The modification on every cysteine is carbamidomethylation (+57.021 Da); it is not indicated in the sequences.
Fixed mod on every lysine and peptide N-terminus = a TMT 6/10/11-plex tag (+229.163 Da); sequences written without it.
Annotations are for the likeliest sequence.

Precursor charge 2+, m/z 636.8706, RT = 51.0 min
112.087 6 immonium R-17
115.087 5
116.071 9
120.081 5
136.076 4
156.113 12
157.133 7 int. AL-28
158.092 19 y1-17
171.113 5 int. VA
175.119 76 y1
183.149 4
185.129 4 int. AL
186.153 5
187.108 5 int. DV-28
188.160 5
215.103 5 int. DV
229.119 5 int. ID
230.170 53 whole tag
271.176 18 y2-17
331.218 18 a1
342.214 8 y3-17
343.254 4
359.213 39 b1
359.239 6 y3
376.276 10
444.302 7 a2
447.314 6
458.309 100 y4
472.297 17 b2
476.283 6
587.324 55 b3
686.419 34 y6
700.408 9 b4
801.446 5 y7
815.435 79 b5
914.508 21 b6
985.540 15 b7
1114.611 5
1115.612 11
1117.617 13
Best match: EIDLDVALR
Assignment confidence: 0.99
Modified residues: only the fixed ones
Elemental formula: C53[13C]4H98N13[15N]O18
Calculated mass: 1271.7288 Da
Intensity explained: 86%
Observed mass: 1271.727 Da
Order not shown by the fragments: none

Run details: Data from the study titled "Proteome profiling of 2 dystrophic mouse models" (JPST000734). The sample derives from Mus musculus. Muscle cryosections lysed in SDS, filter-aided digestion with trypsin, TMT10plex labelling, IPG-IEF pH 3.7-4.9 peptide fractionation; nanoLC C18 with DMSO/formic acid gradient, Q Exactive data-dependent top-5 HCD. Sample details: strain: C57BL/6 background; material: tibialis anterior muscle; health: mixed: healthy and Duchenne muscular dystrophy models; time: 80 weeks of age; multiplexed genotypes: wild type, mdx, mdx52 (3 mice each); fraction: IEF fraction 15. Digestion: trypsin. Spectra from Q Exactive, fragmentation method HCD.